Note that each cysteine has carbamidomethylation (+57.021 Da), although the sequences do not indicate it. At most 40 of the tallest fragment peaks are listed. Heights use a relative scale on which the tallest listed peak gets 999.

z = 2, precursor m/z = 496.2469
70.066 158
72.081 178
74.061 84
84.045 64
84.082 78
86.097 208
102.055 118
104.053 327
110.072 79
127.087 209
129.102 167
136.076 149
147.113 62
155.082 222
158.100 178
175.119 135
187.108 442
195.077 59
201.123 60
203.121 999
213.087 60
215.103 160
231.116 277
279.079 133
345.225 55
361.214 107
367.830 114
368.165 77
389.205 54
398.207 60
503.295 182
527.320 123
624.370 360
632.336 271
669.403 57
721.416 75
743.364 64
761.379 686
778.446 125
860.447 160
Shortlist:
#1 MVEEGTGLR: confident
Modified residues: none
Chemical formula: C40H70N12O15S
Bonds covered: 6 of 8
Source protein: Plectin (PLEC, Q15149)
Protein positions: 4591-4599
Taxon: Homo sapiens
Order not fixed by the main ion series: G5-T6, G7-L8
Interpreted peaks:
- immonium V, 72.081
- immonium T, 74.061
- immonium E-H2O, 84.045
- immonium L/I, 86.097
- immonium E, 102.055
- immonium M, 104.053
- y1, 175.119
- a2, 203.121
- b2, 231.116
- y3, 345.225
- y5, 503.295
- y6, 632.336
- y7-H2O, 743.364
- y7, 761.379
- y8, 860.447

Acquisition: The sample analysed here came from Homo sapiens. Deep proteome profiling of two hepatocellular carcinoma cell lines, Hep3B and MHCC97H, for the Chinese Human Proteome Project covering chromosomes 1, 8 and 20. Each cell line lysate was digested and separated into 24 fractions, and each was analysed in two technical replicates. Sample conditions: run type: fraction series; strain: MHCC97H; material: cells; health: hepatocellular carcinoma; method: Q Exactive, data-dependent LC-MS/MS; fraction: fraction 19. The data were collected using HCD fragmentation.